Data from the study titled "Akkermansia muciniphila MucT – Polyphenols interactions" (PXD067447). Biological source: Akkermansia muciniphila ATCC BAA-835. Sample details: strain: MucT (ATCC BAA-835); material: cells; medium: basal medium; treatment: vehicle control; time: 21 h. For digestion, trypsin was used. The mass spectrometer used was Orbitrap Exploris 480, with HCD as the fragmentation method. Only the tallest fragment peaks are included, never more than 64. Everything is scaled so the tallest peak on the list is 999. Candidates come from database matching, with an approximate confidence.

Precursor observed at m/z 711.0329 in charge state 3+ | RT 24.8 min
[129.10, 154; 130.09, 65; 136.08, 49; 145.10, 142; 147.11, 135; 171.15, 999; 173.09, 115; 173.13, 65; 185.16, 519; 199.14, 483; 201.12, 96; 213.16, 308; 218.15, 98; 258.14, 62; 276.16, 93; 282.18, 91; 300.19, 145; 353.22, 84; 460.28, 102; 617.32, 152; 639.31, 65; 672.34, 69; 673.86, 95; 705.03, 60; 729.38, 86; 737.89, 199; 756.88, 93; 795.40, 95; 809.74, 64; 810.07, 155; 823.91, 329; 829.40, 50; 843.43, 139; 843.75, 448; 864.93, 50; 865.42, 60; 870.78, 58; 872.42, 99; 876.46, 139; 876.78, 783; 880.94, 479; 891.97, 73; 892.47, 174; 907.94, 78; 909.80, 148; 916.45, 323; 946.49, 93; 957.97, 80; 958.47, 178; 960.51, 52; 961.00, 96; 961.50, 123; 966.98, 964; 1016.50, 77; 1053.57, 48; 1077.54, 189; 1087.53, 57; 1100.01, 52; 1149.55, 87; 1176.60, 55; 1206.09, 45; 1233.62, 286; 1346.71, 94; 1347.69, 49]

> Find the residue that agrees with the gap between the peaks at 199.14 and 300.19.
The two peaks differ by 101.05; this matches threonine (T), residue mass 101.05.

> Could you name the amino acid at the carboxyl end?
Residue: lysine (K).

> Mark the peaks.
- y1-H2O, 129.10
- y1-NH3, 130.09
- internal TA-CO, 145.10
- y1, 147.11
- a2, 171.15
- internal TA, 173.09
- internal VT-CO, 173.13
- b2, 199.14
- internal VT, 201.12
- y2-H2O, 258.14
- y2, 276.16
- b3-H2O, 282.18
- b3, 300.19
- b4-H2O, 353.22
- y4, 460.28
- y11++, 617.32
- b7-H2O, 639.31
- y12++, 673.86
- precursor-H2O+++, 705.03
- y13-NH3++, 729.38
- y13++, 737.89
- y14++, 795.40
- y15++, 823.91
- y16-NH3++, 872.42
- y16++, 880.94
- y17-NH3++, 907.94
- y17++, 916.45
- y8, 946.49
- y18-H2O++, 957.97
- y18-NH3++, 958.47
- y18++, 966.98
- y19++, 1016.50
- y9, 1077.54
- y10, 1176.60
- y11, 1233.62
- y12, 1346.71

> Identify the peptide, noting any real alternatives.
VVTANGDQLGVMNTRDALEK (99%)

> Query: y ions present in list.
y1, y2, y4, y8, y9, y10, y11, y12, y13, y14, y15, y16, y17, y18 and y19.